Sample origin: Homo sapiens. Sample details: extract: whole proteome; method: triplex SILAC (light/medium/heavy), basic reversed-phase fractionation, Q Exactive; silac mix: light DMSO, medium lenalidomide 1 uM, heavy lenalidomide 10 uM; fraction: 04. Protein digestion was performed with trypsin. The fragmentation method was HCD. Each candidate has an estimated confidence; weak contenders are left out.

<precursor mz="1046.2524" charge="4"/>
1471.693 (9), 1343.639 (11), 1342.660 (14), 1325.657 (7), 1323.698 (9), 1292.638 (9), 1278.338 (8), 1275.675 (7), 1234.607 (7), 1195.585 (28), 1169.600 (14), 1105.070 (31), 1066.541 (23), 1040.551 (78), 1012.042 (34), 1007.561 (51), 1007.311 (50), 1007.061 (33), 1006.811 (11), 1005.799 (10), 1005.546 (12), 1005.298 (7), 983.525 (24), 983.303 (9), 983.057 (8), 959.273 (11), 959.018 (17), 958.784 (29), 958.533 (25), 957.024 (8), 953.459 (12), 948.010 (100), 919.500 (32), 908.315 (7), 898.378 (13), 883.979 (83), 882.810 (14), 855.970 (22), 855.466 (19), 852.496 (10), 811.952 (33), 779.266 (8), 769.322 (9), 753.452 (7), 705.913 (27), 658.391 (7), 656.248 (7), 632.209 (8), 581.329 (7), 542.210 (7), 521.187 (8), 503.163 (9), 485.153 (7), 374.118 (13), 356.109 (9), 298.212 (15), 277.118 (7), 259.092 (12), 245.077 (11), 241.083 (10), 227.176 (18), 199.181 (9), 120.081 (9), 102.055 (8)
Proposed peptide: ILAPGEEENLEFEEDEEEGGAGAGSPDSFPARVPGTLLPR, probability 0.99
Error: +2.2 ppm
Explained intensity: 63%
Bond coverage: 19 of 39
Protein match: Axin interactor, dorsalization-associated protein (AIDA, Q96BJ3)
Location: 120-159
Observed mass: 4180.980 Da
Residues whose order the peaks leave open: P4-E6, E7-N9, E14-E16, P26-D27, S28-R40
Identified fragments:
1471.693 (9) (b13), 1343.639 (11) (n/a), 1342.660 (14) (b12), 1325.657 (7) (n/a), 1323.698 (9) (n/a), 1292.638 (9) (n/a), 1278.338 (8) (n/a), 1275.675 (7) (n/a), 1234.607 (7) (n/a), 1195.585 (28) (b11), 1169.600 (14) (y24++), 1105.070 (31) (y23++), 1066.541 (23) (b10), 1040.551 (78) (y22++), 1012.042 (34) (y21++), 1007.561 (51) (n/a), 1007.311 (50) (n/a), 1007.061 (33) (n/a), 1006.811 (11) (n/a), 1005.799 (10) (n/a), 1005.546 (12) (n/a), 1005.298 (7) (n/a), 983.525 (24) (y20++), 983.303 (9) (n/a), 983.057 (8) (n/a), 959.273 (11) (n/a), 959.018 (17) (n/a), 958.784 (29) (n/a), 958.533 (25) (n/a), 957.024 (8) (n/a), 953.459 (12) (b9), 948.010 (100) (y19++), 919.500 (32) (y18++), 908.315 (7) (n/a), 898.378 (13) (n/a), 883.979 (83) (y17++), 882.810 (14) (n/a), 855.970 (22) (y16++ 13C), 855.466 (19) (y16++), 852.496 (10) (n/a), 811.952 (33) (y15++), 779.266 (8) (n/a), 769.322 (9) (n/a), 753.452 (7) (n/a), 705.913 (27) (y13++), 658.391 (7) (n/a), 656.248 (7) (int. PGEEEN), 632.209 (8) (n/a), 581.329 (7) (b6), 542.210 (7) (int. PGEEE), 521.187 (8) (int. FEED), 503.163 (9) (int. EEDE), 485.153 (7) (n/a), 374.118 (13) (int. EED), 356.109 (9) (int. EED-H2O), 298.212 (15) (b3), 277.118 (7) (int. EF), 259.092 (12) (int. EE), 245.077 (11) (int. ED), 241.083 (10) (int. EE-H2O), 227.176 (18) (b2), 199.181 (9) (a2), 120.081 (9) (immonium F), 102.055 (8) (immonium E)